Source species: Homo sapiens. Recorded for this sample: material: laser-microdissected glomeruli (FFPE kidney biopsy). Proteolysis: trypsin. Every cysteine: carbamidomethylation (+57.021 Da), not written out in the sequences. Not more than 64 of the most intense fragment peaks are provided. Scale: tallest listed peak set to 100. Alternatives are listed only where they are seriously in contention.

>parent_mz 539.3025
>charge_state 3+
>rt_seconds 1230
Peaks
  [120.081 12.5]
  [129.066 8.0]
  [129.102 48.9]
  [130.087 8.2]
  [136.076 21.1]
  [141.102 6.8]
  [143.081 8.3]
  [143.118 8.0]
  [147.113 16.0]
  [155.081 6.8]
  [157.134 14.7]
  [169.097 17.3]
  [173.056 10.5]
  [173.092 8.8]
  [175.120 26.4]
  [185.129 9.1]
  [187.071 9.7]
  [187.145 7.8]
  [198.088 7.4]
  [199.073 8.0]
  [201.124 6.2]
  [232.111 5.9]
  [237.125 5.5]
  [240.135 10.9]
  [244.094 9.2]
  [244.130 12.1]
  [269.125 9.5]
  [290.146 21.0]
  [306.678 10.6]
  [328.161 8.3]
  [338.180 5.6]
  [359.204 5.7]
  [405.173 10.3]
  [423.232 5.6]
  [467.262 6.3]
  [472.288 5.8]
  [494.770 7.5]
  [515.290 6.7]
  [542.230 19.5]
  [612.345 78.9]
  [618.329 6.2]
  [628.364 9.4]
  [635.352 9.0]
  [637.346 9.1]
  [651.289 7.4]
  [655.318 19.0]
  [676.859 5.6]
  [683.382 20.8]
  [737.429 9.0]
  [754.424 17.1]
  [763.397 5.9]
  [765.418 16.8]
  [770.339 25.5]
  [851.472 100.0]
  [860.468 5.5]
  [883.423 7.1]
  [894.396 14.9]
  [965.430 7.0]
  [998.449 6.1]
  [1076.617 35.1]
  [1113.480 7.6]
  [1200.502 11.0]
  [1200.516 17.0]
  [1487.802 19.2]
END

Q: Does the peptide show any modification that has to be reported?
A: No, none.

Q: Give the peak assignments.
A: 175.12: y(1), 515.29: y(5), 612.35: y(6), 306.68: y(6)(2+), 683.38: y(7), 754.42: y(8), 851.47: y(9), 494.77: y(10)(2+), 637.35: y(13)(2+), 1487.80: y(15), 244.13: b(2), 628.36: b(6), 765.42: b(7), 467.26: b(9)(2+), 423.23: b(8)-NH3(2+), 737.43: a(7), 240.14: PAA internal

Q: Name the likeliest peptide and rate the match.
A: KDVLTAHPAAPGPVSR
How sure: confident, 99%
Also possible: nothing close
Probably mixed in: ADGATSDDLDLHDDR [z=3] - 187.07: b(2), 244.09: b(3), 290.15: y(2), 405.17: y(3), 542.23: y(4), 655.32: y(5), 770.34: y(6), 883.42: y(7), 998.45: y(8), 1113.48: y(9), 1200.52: y(10)